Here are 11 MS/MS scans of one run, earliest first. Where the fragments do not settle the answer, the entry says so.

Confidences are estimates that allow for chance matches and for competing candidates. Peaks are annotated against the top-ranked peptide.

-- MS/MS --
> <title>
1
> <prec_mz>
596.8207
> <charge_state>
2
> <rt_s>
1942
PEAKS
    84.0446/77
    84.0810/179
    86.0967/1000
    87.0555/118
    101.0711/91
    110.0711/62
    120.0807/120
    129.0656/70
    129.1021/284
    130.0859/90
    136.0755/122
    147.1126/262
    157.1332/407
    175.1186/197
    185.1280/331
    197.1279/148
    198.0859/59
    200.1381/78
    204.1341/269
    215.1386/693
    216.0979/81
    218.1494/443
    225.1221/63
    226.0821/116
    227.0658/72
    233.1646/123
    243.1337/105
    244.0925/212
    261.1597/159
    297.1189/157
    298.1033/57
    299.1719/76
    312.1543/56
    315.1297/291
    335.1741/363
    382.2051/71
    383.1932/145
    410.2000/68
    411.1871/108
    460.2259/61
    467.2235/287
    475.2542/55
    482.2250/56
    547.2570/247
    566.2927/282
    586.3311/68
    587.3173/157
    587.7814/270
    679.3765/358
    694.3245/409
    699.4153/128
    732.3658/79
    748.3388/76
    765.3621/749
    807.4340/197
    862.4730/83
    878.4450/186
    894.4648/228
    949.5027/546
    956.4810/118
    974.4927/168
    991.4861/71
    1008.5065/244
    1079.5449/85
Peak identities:
y1 +K: 147.1126
y2 +A: 218.1494
y5 +RPD: 586.3311
y6 +L: 699.4153
y7 +Y: 862.4730
y8 +S: 949.5027
y8 2+: 475.2542
b2 +EI: 243.1337
b8: 974.4927
y1-H2O: 129.1021
y1-NH3: 130.0859
y2-H2O: 200.1381
b2-H2O: 225.1221
b3-H2O: 312.1543
b8-H2O: 956.4810
a2: 215.1386
precursor-H2O 2+: 587.3173
Imm-E-H2O: 84.0446
Imm-K-NH3: 84.0810
Imm-L/I: 86.0967
Imm-Y: 136.0755
What it could be:
#1 EISYLRPDAK via the M+1 peak, secure, 99%
Monoisotopic mass: 1190.6295 Da; Residues the ladder does not order: E1-I2, R6-D8

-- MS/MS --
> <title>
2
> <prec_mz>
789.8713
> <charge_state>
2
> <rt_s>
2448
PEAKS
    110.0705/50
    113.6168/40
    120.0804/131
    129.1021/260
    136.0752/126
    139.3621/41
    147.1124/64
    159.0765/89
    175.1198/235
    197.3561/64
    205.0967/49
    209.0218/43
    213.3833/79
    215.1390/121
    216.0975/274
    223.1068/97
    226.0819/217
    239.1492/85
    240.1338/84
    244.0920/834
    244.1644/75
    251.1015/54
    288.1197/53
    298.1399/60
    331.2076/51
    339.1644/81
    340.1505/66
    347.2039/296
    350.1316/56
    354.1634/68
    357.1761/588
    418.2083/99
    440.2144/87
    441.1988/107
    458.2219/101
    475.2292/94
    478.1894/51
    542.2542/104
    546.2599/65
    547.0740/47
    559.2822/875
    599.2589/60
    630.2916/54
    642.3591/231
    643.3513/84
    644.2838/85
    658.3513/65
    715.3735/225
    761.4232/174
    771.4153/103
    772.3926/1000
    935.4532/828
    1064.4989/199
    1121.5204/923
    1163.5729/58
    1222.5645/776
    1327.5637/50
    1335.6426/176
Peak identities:
y1 +R: 175.1198
y3 +TA: 347.2039
y5 +PD: 559.2822
y6 +V: 658.3513
y7 +G: 715.3735
y8 +G: 772.3926
y9 +Y: 935.4532
y10 +E: 1064.4989
y11 +G: 1121.5204
y12 +T: 1222.5645
y13 +L: 1335.6426
b2 +NQ[Deamidated]: 244.0920
b3 +L: 357.1761
b4 +T: 458.2219
b6 +GE: 644.2838
y5-NH3: 542.2542
b2-H2O: 226.0819
b3-H2O: 339.1644
b3-NH3: 340.1505
b4-H2O: 440.2144
b4-NH3: 441.1988
a2: 216.0975
TG internal: 159.0765
LT internal: 215.1390
TGE internal: 288.1197
GEY internal: 350.1316
Imm-Y: 136.0752
What it could be:
#1 NQ[Deamidated]LTGEYGGVPDTAR, uncertain, 60%
#2 N[Deamidated]QLTGEYGGVPDTAR, outside chance, 35%
Positional isomers that this scan does not fully resolve.

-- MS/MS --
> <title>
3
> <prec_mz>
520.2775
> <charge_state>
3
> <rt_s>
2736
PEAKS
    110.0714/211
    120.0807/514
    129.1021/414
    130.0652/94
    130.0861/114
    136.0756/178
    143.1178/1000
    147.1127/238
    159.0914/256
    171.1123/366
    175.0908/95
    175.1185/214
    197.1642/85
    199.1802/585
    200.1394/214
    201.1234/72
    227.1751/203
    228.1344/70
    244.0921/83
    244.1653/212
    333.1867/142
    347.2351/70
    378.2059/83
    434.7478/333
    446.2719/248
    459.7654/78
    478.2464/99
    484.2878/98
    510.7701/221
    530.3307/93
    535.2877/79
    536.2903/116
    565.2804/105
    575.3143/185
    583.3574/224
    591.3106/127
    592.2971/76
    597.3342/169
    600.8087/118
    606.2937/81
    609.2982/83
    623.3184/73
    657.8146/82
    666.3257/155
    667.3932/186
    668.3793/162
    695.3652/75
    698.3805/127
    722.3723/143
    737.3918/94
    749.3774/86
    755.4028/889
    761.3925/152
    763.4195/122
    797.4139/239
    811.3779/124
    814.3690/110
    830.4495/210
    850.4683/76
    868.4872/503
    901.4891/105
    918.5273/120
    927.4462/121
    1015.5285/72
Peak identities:
y1 +R: 175.1185
y4 +ELI: 530.3307
y5 +H: 667.3932
y6 +Y: 830.4495
y7 +A: 901.4891
y8 +N: 1015.5285
y10 2+ +AN: 600.8087
y11 2+ +M: 666.3257
b2 +LI: 227.1751
y10-NH3 2+: 592.2971
y11-NH3 2+: 657.8146
a2: 199.1802
Imm-H: 110.0714
Imm-Y: 136.0756
What it could be:
#1 LIMANNAYHELIR via the M+1 peak, secure, 99%
Monoisotopic mass: 1556.8133 Da; Residues the ladder does not order: A4-N5, E10-I12

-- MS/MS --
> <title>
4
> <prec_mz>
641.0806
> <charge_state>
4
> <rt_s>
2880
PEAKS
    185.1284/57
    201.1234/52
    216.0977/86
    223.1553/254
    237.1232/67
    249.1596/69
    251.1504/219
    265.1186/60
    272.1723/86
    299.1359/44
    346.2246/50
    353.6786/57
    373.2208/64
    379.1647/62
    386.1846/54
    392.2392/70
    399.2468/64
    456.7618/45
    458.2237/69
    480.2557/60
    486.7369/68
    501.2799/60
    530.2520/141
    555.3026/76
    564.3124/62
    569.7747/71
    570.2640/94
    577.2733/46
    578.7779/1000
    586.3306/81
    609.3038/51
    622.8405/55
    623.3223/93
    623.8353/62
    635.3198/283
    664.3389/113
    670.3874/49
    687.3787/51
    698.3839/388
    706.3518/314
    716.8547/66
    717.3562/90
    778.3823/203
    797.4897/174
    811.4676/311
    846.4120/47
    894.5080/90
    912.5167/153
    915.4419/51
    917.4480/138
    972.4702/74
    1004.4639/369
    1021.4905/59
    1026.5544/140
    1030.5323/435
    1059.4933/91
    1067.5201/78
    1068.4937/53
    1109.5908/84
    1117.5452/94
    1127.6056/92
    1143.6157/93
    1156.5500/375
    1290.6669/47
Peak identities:
y2 +PR: 272.1723
y3 +T: 373.2208
y4 +Q: 501.2799
y5 +Y: 664.3389
y6 +N: 778.3823
y7 +H: 915.4419
y7 2+: 458.2237
y8 +G: 972.4702
y8 2+: 486.7369
y9 +S: 1059.4933
y9 2+: 530.2520
y10 +P: 1156.5500
y10 2+: 578.7779
y10 3+: 386.1846
y11 2+ +L: 635.3198
y12 2+ +Y: 716.8547
b2 +AL: 185.1284
b6: 698.3839
b7 +I: 811.4676
b8 +T: 912.5167
b8 2+: 456.7618
b9 +N: 1026.5544
b10 +T: 1127.6056
b10 2+: 564.3124
b11 +Y: 1290.6669
y10-H2O 2+: 569.7747
y10-NH3 2+: 570.2640
b8-H2O: 894.5080
b10-H2O: 1109.5908
b10-H2O 2+: 555.3026
b18-NH3 2+: 1021.4905
a6: 670.3874
TN internal: 216.0977
TY-CO internal: 237.1232
TY internal: 265.1186
y12 2+ isotope: 717.3562
What it could be:
#1 ALLRDEITNTYLPSGHNYQTPR via the M+2 peak, secure, 99%
Monoisotopic mass: 2558.2877 Da; Residues the ladder does not order: A1-L2, L3-E6, P21-R22

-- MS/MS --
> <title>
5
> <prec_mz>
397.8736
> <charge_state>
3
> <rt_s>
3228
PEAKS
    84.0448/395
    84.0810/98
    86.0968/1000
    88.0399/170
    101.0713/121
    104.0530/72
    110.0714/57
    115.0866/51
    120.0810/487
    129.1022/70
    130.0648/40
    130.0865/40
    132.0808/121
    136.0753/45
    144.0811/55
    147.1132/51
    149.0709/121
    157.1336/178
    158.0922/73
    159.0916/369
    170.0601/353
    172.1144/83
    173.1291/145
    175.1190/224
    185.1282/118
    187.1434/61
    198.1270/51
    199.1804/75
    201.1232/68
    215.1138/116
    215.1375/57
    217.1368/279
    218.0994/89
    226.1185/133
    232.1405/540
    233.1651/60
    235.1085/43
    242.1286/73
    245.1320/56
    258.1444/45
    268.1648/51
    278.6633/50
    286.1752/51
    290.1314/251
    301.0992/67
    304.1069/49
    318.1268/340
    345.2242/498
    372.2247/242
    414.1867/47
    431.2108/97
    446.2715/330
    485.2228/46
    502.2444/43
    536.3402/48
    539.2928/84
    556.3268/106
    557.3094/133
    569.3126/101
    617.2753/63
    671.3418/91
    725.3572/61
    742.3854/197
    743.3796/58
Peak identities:
y1 +R: 175.1190
y2 +G: 232.1405
y3 +L: 345.2242
y4 +T: 446.2715
b2 +WM: 318.1268
b3 +I: 431.2108
b4 +A: 502.2444
b5 +D: 617.2753
y1-NH3: 158.0922
y2-NH3: 215.1138
y5-NH3: 557.3094
y5-H2O 2+: 278.6633
y6-H2O: 671.3418
y7-H2O: 742.3854
a2: 290.1314
IA-CO internal: 157.1336
IA internal: 185.1282
TL-CO internal: 187.1434
TL internal: 215.1375
MI-CO internal: 217.1368
MI internal: 245.1320
Imm-Q-NH3: 84.0448
Imm-L/I: 86.0968
Imm-D: 88.0399
Imm-Q: 101.0713
Imm-M: 104.0530
Imm-W: 159.0916
What it could be:
#1 WMIADQTLGR via the M+1 peak, secure, 99%
Monoisotopic mass: 1189.5914 Da; Residues the ladder does not order: W1-M2

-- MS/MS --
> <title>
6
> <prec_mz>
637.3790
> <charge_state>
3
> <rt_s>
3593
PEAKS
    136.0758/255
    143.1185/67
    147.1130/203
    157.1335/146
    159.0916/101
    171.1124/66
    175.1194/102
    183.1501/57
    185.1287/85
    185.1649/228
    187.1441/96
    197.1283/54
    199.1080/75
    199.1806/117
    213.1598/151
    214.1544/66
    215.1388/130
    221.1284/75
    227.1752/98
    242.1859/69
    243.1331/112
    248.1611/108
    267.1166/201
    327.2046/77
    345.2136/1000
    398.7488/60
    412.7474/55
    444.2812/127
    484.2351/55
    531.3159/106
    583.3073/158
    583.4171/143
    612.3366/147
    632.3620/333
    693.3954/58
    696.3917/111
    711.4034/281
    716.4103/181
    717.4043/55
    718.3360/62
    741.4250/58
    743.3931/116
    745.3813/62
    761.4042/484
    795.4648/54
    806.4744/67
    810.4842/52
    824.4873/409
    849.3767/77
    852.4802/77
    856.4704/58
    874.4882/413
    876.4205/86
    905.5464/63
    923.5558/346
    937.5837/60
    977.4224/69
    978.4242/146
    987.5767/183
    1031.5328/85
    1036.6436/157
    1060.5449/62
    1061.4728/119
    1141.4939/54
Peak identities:
y1 +K: 147.1130
y2 +T: 248.1611
y3 +P: 345.2136
y4 +V: 444.2812
y5 +S: 531.3159
y6 +T: 632.3620
y7 +E: 761.4042
y8 +L: 874.4882
y9 +I: 987.5767
b2 +VL: 213.1598
b7: 711.4034
b8 +L: 824.4873
b8 2+: 412.7474
b9 +V: 923.5558
b10 +I: 1036.6436
y3-H2O: 327.2046
y7-H2O: 743.3931
y8-H2O: 856.4704
b7-H2O: 693.3954
b8-H2O: 806.4744
b9-H2O: 905.5464
a2: 185.1649
PT-CO internal: 171.1124
TL-CO internal: 187.1441
VP internal: 197.1283
PT internal: 199.1080
IL-CO internal: 199.1806
TL internal: 215.1388
IL internal: 227.1752
LK internal: 242.1859
LE internal: 243.1331
PN[Deamidated]GTLV internal: 583.3073
What it could be:
#1 VLKPN[Deamidated]GTLVILETSVPTK, probable, 95%
Monoisotopic mass: 1909.1136 Da; Mass error: +0.8 ppm; Residues the ladder does not order: V1-L2, K3-T7

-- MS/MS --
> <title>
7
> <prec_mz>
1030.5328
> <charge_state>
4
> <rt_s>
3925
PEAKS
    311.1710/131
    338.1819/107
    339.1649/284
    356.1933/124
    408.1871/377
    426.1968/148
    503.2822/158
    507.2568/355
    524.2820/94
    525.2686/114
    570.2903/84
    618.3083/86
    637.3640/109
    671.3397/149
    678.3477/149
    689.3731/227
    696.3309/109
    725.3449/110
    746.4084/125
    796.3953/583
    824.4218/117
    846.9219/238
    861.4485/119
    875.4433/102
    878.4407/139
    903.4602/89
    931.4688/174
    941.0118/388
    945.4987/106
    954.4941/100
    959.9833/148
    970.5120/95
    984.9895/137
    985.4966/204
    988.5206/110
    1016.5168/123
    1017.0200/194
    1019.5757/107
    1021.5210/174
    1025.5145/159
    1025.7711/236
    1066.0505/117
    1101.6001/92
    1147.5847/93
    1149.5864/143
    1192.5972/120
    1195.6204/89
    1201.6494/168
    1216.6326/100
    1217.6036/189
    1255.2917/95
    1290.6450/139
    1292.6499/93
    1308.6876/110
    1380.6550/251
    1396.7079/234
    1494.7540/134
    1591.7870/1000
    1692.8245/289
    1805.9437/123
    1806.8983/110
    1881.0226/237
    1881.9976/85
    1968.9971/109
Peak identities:
y5: 503.2822
y6 +D: 618.3083
y7 +K: 746.4084
y8 +E: 875.4433
y9 +I: 988.5206
y10 +I: 1101.6001
y11 +D: 1216.6326
y13 +YD: 1494.7540
y14 +P: 1591.7870
y14 2+: 796.3953
y15 +T: 1692.8245
y15 2+: 846.9219
y16 +L: 1805.9437
y16 2+: 903.4602
y17 +Y: 1968.9971
y17 2+: 984.9895
y25 2+: 1396.7079
y25 3+: 931.4688
y32 3+: 1192.5972
b3 +QQV: 356.1933
b19 2+: 1025.5145
y9-H2O: 970.5120
y23-H2O 2+: 1290.6450
b3-H2O: 338.1819
b3-NH3: 339.1649
b4-NH3: 426.1968
b5-H2O: 524.2820
b5-NH3: 525.2686
b6-H2O: 637.3640
b9-H2O: 954.4941
b12-NH3: 1308.6876
b18-H2O 2+: 959.9833
b19-H2O 2+: 1016.5168
b19-NH3 2+: 1017.0200
b20-H2O 2+: 1066.0505
b21-H2O 2+: 1147.5847
precursor-NH3 4+: 1025.7711
PQPPS internal: 507.2568
y17 2+ isotope: 985.4966
What it could be:
#1 QQVSVITTDKPQPPSTDNLVYLTPYDDIIEKDGAVEK via the M+2 peak, probable, 90%
Monoisotopic mass: 4116.0791 Da; Residues the ladder does not order: Q1-V3, S4-V5, I6-Q12, P13-L19, Y25-D26, G33-K37

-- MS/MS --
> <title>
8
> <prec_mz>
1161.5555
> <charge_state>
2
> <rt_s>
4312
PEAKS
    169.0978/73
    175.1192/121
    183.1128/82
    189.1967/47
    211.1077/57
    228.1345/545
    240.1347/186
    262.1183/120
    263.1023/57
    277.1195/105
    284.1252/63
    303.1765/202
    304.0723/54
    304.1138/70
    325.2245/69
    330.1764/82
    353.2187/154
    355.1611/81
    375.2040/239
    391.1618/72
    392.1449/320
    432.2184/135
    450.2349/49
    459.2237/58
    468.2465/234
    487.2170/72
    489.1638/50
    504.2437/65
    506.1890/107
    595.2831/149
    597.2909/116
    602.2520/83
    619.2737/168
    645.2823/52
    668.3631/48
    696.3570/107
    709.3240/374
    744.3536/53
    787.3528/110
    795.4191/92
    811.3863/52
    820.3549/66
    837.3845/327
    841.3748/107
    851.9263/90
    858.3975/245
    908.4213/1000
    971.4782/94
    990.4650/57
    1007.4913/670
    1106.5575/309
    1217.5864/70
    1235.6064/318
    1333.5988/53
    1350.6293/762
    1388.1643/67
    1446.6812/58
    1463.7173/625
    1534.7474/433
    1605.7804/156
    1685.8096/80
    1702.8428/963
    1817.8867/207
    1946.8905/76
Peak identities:
y1 +R: 175.1192
y2 +Q: 303.1765
y3 +E: 432.2184
y4 +Y: 595.2831
y5 +N: 709.3240
y6 +Q: 837.3845
y7 +A: 908.4213
y8 +V: 1007.4913
y9 +V: 1106.5575
y10 +E: 1235.6064
y11 +D: 1350.6293
y12 +L: 1463.7173
y13 +A: 1534.7474
y14 +A: 1605.7804
y15 +P: 1702.8428
y15 2+: 851.9263
y16 +D: 1817.8867
y17 +E: 1946.8905
b2 +LN: 228.1345
b3 +F: 375.2040
b4 +E: 504.2437
b5 +D: 619.2737
b7 +PA: 787.3528
b8 +A: 858.3975
b9 +L: 971.4782
y6-NH3: 820.3549
y8-NH3: 990.4650
y10-H2O: 1217.5864
y11-NH3: 1333.5988
y12-NH3: 1446.6812
y15-NH3: 1685.8096
b2-NH3: 211.1077
b4-NH3: 487.2170
b5-NH3: 602.2520
b8-NH3: 841.3748
PA internal: 169.0978
PAA internal: 240.1347
NF internal: 262.1183
FE internal: 277.1195
DPA internal: 284.1252
PAAL internal: 353.2187
DPAA internal: 355.1611
NFE internal: 391.1618
FED internal: 392.1449
PAALD internal: 468.2465
NFED internal: 506.1890
PAALDE internal: 597.2909
What it could be:
#1 LNFEDPAALDEVVAQNYEQR via the M+1 peak, secure, 99%
Monoisotopic mass: 2320.0972 Da; Residues the ladder does not order: L1-N2

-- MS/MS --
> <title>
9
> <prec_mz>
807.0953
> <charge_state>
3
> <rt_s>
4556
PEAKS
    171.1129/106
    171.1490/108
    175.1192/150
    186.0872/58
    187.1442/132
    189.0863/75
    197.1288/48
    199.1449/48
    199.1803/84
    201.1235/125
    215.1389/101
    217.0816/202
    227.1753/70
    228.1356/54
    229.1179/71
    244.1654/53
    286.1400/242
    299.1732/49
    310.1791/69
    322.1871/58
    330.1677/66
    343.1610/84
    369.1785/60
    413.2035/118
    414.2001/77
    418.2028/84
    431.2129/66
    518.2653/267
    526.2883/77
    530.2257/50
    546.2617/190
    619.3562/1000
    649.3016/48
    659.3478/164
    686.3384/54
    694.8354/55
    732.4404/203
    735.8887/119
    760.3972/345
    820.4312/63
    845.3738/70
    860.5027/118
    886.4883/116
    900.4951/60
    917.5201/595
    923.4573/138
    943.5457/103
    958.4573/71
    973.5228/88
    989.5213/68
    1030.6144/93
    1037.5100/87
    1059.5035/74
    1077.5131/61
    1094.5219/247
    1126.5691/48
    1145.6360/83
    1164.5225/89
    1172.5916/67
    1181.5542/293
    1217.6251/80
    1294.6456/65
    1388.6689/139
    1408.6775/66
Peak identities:
y1 +R: 175.1192
y2 +F: 322.1871
y5 +PTV: 619.3562
y5 2+: 310.1791
y6 +I: 732.4404
y7 +Q: 860.5027
y8 +G: 917.5201
y9 +L: 1030.6144
y10 +D: 1145.6360
b2 +SE: 217.0816
b3 +L: 330.1677
b4 +T: 431.2129
b8: 886.4883
b9 +S: 973.5228
b12 +WND: 1388.6689
b12 2+: 694.8354
y8-NH3: 900.4951
b4-H2O: 413.2035
b5-H2O: 526.2883
a2: 189.0863
LG internal: 171.1129
GQ internal: 186.0872
LT-CO internal: 187.1442
LT-H2O internal: 197.1288
TV internal: 201.1235
LT internal: 215.1389
DL internal: 229.1179
DLG internal: 286.1400
LGQ internal: 299.1732
NDL internal: 343.1610
DLGQ internal: 414.2001
What it could be:
#1 SELTIKDVSWNDLGQIPTVFR via the M+1 peak, secure, 99%
Monoisotopic mass: 2417.2591 Da; Residues the ladder does not order: S1-E2, I5-V8, W10-N11, P17-V19

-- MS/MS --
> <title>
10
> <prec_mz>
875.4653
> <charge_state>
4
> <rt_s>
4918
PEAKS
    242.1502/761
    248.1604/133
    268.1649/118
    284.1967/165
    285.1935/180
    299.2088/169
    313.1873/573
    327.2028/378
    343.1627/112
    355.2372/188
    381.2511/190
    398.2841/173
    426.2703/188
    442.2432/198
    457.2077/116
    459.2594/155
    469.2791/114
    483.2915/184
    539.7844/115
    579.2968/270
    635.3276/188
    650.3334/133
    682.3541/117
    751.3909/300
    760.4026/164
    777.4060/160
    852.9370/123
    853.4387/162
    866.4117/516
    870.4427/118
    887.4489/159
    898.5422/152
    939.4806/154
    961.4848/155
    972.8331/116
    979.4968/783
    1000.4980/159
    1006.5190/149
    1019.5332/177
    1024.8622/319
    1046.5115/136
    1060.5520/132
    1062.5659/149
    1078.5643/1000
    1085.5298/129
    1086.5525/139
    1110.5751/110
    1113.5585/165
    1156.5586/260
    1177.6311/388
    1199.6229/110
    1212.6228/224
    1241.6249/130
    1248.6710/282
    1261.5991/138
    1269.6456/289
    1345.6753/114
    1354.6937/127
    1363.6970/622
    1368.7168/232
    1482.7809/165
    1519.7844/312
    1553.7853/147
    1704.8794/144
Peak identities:
y2 +TK: 248.1604
y4 +GH: 442.2432
y5 +H: 579.2968
y6 +A: 650.3334
y7 +T: 751.3909
y8 +D: 866.4117
y9 +I: 979.4968
y10 +V: 1078.5643
y10 2+: 539.7844
y11 +V: 1177.6311
y12 +A: 1248.6710
y13 +D: 1363.6970
y13 2+: 682.3541
y15 +GV: 1519.7844
y15 2+: 760.4026
y17 +NA: 1704.8794
y17 2+: 852.9370
y25 3+: 853.4387
y29 3+: 972.8331
y31 3+ +GV: 1024.8622
y32 3+ +L: 1062.5659
b3 +VAA: 242.1502
b4 +A: 313.1873
b5 +L: 426.2703
b6 +G: 483.2915
b32 3+: 1019.5332
y9-H2O: 961.4848
y10-H2O: 1060.5520
y13-H2O: 1345.6753
a4: 285.1935
ALV internal: 284.1967
LVN internal: 327.2028
AGVD internal: 343.1627
What it could be:
#1 VAAALGVTADAVDRAEALVNAGVDAVVIDTAHGHTK via the M+1 peak, secure, 98%
Monoisotopic mass: 3496.8274 Da; Residues the ladder does not order: V1-A3, T8-A11, V12-V19, N20-A21, G22-V23, G33-H34, T35-K36

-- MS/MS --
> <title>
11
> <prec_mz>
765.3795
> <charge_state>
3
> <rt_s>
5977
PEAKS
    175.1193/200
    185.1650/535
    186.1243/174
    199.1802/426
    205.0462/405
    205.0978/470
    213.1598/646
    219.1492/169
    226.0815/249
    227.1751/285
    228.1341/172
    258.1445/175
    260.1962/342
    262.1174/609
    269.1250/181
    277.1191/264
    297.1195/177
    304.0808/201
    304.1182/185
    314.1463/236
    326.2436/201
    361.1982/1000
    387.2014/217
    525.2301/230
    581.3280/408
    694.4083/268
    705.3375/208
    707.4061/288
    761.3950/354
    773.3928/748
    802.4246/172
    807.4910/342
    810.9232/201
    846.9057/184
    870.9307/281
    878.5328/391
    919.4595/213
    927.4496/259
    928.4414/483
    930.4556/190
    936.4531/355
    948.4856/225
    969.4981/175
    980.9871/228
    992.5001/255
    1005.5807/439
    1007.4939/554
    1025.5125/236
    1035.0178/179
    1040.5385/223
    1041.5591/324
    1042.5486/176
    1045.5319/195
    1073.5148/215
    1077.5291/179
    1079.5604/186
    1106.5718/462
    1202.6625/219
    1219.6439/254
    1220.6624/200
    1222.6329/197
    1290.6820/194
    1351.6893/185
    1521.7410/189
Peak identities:
y1 +R: 175.1193
y2 +W: 361.1982
y6: 773.3928
y6 2+: 387.2014
y7 +Y: 936.4531
y8 +A: 1007.4939
y9 +V: 1106.5718
y10 +L: 1219.6439
y16 2+: 930.4556
y17 2+ +T: 980.9871
y20 2+ +GGA: 1073.5148
b2 +FG: 205.0978
b3 +G: 262.1174
What it could be:
#1 FGGATGNFNAHLVAYPSIDWR via the M+1 peak, secure, 99%
Monoisotopic mass: 2292.1076 Da; Residues the ladder does not order: G6-H11, P16-D19

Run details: Source species: Maribacter sp. MAR_2009_72. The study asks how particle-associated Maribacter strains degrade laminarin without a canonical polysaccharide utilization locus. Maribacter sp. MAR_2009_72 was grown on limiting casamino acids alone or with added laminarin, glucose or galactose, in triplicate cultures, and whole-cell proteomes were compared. Cells pelleted, bead-beating lysis, short SDS-PAGE run, in-gel trypsin digestion, C18 desalting; EASY-nLC 1200 with self-packed C18 column, 85 min gradient, Q Exactive HF data-dependent top 15 acquisition, label-free quantification. Sample conditions: strain: MAR_2009_72 (DSM 29384); material: cells; medium: HaHa_100V with 0.3 g/L casamino acids; treatment: galactose; dose: 2 g/L; time: harvest at OD600 0.25. Digest: trypsin. Fragmentation by HCD; spectra measured on Q Exactive HF.